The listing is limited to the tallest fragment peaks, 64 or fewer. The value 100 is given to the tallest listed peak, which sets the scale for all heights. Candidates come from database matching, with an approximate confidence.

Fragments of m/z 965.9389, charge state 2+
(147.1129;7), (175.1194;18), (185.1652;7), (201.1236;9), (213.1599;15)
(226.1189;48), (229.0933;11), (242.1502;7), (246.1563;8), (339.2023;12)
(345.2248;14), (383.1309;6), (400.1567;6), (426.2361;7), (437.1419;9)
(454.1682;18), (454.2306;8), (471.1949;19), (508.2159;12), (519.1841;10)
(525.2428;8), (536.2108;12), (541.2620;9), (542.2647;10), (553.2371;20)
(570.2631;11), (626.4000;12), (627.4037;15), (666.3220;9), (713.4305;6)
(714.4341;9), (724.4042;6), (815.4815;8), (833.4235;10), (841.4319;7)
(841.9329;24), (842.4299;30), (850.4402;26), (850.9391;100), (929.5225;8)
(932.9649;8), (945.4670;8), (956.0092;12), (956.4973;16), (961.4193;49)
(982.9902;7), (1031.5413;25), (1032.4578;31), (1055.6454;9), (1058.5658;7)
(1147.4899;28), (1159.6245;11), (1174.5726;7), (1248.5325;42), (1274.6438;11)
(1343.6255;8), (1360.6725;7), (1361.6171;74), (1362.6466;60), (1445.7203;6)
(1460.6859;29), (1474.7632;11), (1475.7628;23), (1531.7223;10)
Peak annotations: y11 at 1361.6171, y7 at 961.4193, y10 at 1248.5325, y8 at 1032.4578, y12 at 1460.6859, y9 at 1147.4899, b6-NH3 at 553.2371, b5 at 471.1949, b5-NH3 at 454.1682, y1 at 175.1194, y8-NH3^2 at 508.2159, b2 at 229.0933, b6 at 570.2631, a6 at 542.2647, y13 at 1531.7223, b7-NH3 at 666.3220, b4-NH3 at 383.1309, b4 at 400.1567
Possible sequences:
- NNGNAVLTDAPSSTWC[+125.0477]R, probability 99%
Mods: N-ethylmaleimide on C16; Elemental formula: C80H123N25O29S; Theoretical neutral mass: 1929.8639 Da; Precursor error: -0.4 ppm; Bond coverage: 9 of 16; Observed mass: 1929.863 Da; Stretches of unproven order: G3-N4, P11-C16

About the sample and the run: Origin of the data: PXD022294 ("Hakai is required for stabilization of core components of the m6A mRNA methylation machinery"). The sample comes from Drosophila melanogaster. Recorded for this sample: strain: S2R+; material: cells; genotype: control knockdown (lacZ dsRNA). Peptides were produced with trypsin as the protease. Instrument used: Q Exactive Plus. Fragmentation used: HCD.